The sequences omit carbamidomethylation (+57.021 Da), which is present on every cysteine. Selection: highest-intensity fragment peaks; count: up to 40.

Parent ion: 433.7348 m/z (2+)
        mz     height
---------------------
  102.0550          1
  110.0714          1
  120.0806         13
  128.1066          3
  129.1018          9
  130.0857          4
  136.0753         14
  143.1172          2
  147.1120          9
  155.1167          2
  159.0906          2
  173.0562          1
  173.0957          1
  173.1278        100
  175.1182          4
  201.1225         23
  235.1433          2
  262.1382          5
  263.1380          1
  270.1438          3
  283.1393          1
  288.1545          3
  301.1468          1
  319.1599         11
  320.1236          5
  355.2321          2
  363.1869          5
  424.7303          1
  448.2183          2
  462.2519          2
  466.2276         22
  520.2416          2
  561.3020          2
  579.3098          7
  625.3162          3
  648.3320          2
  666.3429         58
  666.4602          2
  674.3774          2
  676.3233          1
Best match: SLSLFGDK 0.99
Modified residues: none; Chemical formula: C39H63N9O13; Error: +0.6 ppm; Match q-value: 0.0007; Stretches of unproven order: S1-L2
Identified fragments:
m/z 120.0806: immonium F
m/z 129.1018: y1-H2O+
m/z 130.0857: y1-NH3+
m/z 147.1120: y1+
m/z 173.0562: int. GD
m/z 173.1278: a2+
m/z 201.1225: b2+
m/z 262.1382: y2+
m/z 270.1438: b3-H2O+
m/z 288.1545: b3+
m/z 301.1468: y3-H2O+
m/z 319.1599: y3+
m/z 320.1236: int. FGD
m/z 424.7303: p-H2O++
m/z 448.2183: y4-H2O+
m/z 466.2276: y4+
m/z 561.3020: y5-H2O+
m/z 579.3098: y5+
m/z 648.3320: y6-H2O+
m/z 666.3429: y6+

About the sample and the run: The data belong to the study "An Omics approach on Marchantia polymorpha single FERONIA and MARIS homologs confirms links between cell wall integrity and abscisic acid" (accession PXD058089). The sample analysed here came from Marchantia polymorpha. Experimental condition: run type: fraction series; material: thallus with rhizoids; pooled conditions: Tak-1, Tak-2, Mpfer-1, Mpmri-1; extract: strong cation exchange fractionation; fraction: SCX fraction 7. Protease: trypsin. Acquisition: HCD on Q Exactive Plus.